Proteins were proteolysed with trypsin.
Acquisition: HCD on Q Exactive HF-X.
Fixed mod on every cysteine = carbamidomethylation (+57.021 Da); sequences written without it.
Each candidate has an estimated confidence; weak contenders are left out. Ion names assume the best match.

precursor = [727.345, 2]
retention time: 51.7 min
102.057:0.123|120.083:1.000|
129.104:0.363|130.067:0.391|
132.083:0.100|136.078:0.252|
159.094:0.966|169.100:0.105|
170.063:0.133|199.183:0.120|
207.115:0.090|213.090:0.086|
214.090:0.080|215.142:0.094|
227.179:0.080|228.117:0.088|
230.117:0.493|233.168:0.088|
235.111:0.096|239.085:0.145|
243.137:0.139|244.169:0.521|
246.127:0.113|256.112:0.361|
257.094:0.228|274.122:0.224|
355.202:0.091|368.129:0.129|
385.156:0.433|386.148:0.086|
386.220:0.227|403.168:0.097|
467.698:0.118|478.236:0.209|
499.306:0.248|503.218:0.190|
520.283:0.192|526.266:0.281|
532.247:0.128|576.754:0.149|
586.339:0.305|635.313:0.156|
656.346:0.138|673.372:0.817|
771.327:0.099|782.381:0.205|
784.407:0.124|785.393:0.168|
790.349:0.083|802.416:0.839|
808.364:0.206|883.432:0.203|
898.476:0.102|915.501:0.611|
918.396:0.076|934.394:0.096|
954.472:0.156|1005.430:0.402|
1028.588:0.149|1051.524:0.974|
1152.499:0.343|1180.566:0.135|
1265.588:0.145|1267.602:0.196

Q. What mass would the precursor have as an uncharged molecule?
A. Result 1452.675 Da; calc: (m/z − 1.00728) × 2.

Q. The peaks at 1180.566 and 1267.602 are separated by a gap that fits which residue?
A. The observed gap, 87.036, agrees with the residue mass of serine (S), 87.032.

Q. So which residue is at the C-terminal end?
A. K, that is, lysine.

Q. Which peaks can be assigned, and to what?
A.
102.057 → immonium E
120.083 → immonium F
129.104 → y1-18
159.094 → immonium W
169.100 → int. PA
244.169 → y2
246.127 → a2
256.112 → b2-18
274.122 → b2
355.202 → y3-18
385.156 → b3-18
403.168 → b3
520.283 → y4
526.266 → y9^2+
532.247 → int. PATFD
635.313 → y5
782.381 → y6
883.432 → y7
954.472 → y8
1051.524 → y9
1180.566 → y10
1267.602 → y11

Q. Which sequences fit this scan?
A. WSEPATFDFEPK (99%)

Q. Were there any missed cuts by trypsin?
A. Zero.

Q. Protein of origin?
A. Serine--tRNA ligase (serS, A0AAW8RA39, Carnobacterium divergens), residues 127 to 138.

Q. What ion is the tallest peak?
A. m/z 120.083: immonium F, the immonium ion of phenylalanine.

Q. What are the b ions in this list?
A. b2 and b3.